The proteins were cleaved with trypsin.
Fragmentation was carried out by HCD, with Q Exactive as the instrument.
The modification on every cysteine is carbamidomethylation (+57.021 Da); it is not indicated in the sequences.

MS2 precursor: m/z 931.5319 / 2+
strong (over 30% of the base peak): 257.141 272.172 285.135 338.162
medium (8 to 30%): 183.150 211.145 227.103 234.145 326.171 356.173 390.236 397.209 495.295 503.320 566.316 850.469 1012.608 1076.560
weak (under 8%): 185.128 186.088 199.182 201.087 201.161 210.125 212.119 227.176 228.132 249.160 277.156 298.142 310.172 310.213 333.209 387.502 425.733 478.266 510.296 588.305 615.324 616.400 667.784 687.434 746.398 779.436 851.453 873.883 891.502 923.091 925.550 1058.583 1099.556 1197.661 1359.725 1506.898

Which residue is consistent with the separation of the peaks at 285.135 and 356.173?
The gap comes to 71.038. The residue that fits is alanine (A), residue mass 71.037.

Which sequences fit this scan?
1) HFAPIVNAPEVAILGVSK: confident

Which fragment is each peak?
338.16: b(3)-H2O | 285.14: b(2) | 257.14: a(2) | 850.47: b(8) | 397.21: APEV internal | 1012.61: y(10) | 356.17: b(3) | 183.15: PI-CO internal | 234.15: y(2) | 211.15: PI internal | 227.10: PE internal | 566.32: b(5) | 495.30: PIVNA internal | 326.17: PEV internal | 390.24: y(4) | 1076.56: b(10) | 503.32: y(5) | 1506.90: y(15) | 588.31: b(11)++ | 510.30: PEVAI internal | 616.40: y(6) | 687.43: y(7) | 615.32: b(12)-NH3++ | 1197.66: y(12) | 1359.73: b(13) | 310.21: PIV internal | 298.14: APE internal | 199.18: IL-CO internal | 185.13: AI internal | 333.21: y(3) | 227.18: IL internal | 186.09: NA internal

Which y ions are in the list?
y2, y3, y4, y5, y6, y7, y10, y12 and y15.

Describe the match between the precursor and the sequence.
Compared with the calculated m/z (931.5304), the error amounts to +1.7 ppm.

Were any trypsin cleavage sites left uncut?
No missed cleavages.

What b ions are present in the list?
b2, b3, b5, b8, b10, b11 and b13.